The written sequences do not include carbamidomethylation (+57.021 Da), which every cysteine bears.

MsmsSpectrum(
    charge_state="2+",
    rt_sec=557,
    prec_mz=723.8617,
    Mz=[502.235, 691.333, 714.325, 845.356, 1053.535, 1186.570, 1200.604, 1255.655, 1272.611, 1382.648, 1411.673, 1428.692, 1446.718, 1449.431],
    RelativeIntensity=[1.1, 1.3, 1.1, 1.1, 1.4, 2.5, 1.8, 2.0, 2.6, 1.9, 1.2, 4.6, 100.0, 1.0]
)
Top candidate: SSPSEVSLEAERR (60%)
Measured neutral mass: 1445.709 Da
Fragment matches: 1446.718 [parent], 1272.611 [b12]

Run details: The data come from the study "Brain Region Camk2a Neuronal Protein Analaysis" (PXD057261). Source organism: Mus musculus. Conditions of this sample: extract: BONCAT-labelled protein enrichment (DBCO beads). The proteins were cleaved with trypsin. Run on timsTOF Pro.